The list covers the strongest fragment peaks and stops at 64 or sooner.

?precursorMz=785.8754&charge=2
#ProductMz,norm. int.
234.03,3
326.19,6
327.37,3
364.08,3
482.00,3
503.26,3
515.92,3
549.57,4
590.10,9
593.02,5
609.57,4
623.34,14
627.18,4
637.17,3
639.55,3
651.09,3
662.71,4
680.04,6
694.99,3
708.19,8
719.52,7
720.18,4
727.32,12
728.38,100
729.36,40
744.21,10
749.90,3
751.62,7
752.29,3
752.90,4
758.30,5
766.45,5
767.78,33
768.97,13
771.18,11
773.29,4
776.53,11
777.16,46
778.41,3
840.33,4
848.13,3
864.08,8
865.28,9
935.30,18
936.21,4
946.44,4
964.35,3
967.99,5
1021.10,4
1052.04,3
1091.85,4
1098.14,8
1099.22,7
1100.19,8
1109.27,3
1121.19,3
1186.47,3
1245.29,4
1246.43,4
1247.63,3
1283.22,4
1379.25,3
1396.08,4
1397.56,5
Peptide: DPIFYAHHSNVDR (prob. 99%)
Elemental formula: C70H99N21O21; Monoisotopic mass: 1569.7324 Da; Explained intensity: 42%; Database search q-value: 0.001; Residues whose order the peaks leave open: P2-I3, A6-H7, N10-R13
Annotated peaks:
728.38: y12^2
777.16: prec-18^2
935.30: y8
623.34: y10^2
727.32: y6
590.10: y5
326.19: b3
1245.29: y10
549.57: y9^2
1246.43: y10 13C
936.21: y8 13C
503.26: y4
364.08: y6^2

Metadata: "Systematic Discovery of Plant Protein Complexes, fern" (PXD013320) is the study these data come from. Taxonomy: Ceratopteris richardii. Sample details: run type: fraction series; material: frond extract; extract: native extract, size exclusion chromatography. The proteins were cleaved with trypsin. The measurements were made on Orbitrap Fusion. Fragment m/z values are accurate only to about 0.5.